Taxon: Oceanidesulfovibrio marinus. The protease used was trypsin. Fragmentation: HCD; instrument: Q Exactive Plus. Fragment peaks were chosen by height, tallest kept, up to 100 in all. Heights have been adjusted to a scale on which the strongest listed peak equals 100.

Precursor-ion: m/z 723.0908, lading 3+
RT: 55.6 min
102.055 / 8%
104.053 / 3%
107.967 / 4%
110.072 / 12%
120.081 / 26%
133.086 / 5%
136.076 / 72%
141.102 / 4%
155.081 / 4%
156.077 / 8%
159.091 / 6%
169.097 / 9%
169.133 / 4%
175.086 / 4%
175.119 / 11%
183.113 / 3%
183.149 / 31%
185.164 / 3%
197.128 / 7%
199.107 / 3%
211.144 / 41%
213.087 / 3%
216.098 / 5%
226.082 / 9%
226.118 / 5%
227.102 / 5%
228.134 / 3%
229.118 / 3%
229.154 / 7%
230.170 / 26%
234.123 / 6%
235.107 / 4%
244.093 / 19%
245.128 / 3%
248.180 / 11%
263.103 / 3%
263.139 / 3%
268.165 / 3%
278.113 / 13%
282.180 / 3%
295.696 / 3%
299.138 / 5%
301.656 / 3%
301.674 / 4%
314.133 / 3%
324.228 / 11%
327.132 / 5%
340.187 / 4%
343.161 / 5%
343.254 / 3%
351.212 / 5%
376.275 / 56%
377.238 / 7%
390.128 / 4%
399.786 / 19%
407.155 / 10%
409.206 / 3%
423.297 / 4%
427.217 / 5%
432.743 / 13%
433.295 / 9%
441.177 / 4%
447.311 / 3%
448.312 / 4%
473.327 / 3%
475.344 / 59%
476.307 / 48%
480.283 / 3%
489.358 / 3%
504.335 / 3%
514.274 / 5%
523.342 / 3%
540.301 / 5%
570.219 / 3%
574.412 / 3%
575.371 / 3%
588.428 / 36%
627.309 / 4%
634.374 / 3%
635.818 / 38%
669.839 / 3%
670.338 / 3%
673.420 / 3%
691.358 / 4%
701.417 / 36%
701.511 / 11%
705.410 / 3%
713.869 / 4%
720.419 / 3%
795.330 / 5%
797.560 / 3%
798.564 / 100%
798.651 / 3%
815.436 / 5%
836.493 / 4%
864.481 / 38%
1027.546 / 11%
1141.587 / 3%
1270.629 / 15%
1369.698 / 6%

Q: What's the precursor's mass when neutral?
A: A neutral mass of 2166.251 Da follows from (m/z − 1.00728) × 3.

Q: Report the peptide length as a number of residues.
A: Residues: 14.

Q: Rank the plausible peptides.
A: [TMT6plex]-FVPQYYNEVPLIVK[TMT6plex] (prob. 99%)

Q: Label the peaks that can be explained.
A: 376.275 -> y1, 475.344 -> y2, 588.428 -> y3, 701.511 -> y4, 798.564 -> y5, 399.786 -> y5 2+, 377.238 -> b1, 476.307 -> b2, 701.417 -> b4, 864.481 -> b5, 1027.546 -> b6, 1141.587 -> b7, 1270.629 -> b8, 1369.698 -> b9, 448.312 -> a2, 673.420 -> a4, 169.133 -> internal VP-CO, 183.149 -> internal PL-CO, 197.128 -> internal VP, 211.144 -> internal PL, 216.098 -> internal NE-CO, 226.082 -> internal NE-H2O, 226.118 -> internal PQ, 229.118 -> internal EV, 244.093 -> internal NE, 278.113 -> internal YN, 299.138 -> internal YY-CO, 324.228 -> internal PLI, 327.132 -> internal YY, 343.161 -> internal NEV, 407.155 -> internal YNE, 423.297 -> internal VPLI, 441.177 -> internal YYN, 570.219 -> internal YYNE, 795.330 -> internal PQYYNE, 102.055 -> imm E, 120.081 -> imm F, 136.076 -> imm Y, 230.170 -> tag ion

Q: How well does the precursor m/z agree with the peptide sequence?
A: Calculated m/z 723.0904 implies an error of +0.5 ppm.